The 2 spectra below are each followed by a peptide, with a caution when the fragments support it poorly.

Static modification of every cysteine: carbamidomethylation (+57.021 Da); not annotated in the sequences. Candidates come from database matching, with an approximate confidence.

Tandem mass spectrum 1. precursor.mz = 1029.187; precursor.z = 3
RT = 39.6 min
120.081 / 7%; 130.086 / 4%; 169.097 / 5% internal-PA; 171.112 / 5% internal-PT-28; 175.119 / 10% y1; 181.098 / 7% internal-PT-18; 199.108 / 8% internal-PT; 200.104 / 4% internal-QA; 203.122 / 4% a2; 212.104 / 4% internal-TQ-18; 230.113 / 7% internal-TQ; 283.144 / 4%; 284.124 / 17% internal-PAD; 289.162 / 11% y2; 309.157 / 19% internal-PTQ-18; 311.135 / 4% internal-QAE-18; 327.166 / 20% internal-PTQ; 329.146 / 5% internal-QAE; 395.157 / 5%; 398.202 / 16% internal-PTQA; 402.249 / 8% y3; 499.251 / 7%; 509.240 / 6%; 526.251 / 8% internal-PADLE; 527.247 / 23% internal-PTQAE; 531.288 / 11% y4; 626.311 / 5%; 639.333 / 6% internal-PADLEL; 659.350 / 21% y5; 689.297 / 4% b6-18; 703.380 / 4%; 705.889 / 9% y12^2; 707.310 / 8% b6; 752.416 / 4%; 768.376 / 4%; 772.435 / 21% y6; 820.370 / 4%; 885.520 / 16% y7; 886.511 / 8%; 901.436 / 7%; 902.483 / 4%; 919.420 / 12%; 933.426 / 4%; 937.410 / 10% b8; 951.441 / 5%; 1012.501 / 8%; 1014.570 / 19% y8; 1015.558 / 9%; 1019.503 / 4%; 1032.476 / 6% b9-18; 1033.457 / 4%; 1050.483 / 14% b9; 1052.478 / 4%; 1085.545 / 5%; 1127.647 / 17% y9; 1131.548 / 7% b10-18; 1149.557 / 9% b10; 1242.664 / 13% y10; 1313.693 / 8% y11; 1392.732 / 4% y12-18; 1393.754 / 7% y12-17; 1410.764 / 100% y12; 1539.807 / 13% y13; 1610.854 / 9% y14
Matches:
* VMSEM(ox)LTELVPTQAEPADLELLQELNR (50%)
* VM(ox)SEMLTELVPTQAEPADLELLQELNR (45%)

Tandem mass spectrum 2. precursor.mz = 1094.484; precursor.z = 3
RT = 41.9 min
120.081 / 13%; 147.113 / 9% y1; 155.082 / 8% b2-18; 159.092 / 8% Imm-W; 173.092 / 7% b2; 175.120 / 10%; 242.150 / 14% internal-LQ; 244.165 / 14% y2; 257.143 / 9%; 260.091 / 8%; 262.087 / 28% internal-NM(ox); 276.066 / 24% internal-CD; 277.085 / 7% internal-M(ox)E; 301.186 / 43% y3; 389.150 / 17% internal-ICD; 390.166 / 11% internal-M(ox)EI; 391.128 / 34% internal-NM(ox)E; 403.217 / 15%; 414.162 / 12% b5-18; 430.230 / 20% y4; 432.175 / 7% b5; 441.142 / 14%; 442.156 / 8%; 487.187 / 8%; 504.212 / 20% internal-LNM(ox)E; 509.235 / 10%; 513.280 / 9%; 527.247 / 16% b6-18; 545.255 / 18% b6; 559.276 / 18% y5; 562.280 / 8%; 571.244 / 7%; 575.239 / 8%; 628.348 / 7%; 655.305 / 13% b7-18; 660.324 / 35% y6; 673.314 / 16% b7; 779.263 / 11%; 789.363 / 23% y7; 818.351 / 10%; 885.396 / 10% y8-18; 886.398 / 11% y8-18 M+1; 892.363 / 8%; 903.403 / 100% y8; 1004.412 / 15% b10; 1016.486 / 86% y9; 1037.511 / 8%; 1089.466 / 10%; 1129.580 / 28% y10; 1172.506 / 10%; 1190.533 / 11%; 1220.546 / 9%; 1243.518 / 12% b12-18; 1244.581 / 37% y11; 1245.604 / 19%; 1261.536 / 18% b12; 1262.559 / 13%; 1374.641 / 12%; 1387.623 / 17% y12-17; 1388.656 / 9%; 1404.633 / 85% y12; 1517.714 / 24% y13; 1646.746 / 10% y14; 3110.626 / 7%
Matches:
* ATDGSLQSEDWALNM(ox)EICDIINETEEGPK (99%)
Share of listed intensity explained: 76%

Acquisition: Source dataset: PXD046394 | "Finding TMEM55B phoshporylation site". Organism: Homo sapiens. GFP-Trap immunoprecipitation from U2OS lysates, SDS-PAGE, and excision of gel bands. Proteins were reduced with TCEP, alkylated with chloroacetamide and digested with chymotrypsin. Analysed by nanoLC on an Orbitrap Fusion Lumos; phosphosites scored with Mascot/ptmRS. The sample: strain: U2OS; material: cells; genotype: TMEM55B wild type-GFP expression (adenovirus); treatment: sodium arsenite; dose: 300 µM; time: 2 h; extract: GFP pull-down, gel band, chymotrypsin digest. Acquisition details: instrument Orbitrap Fusion Lumos, fragmentation HCD.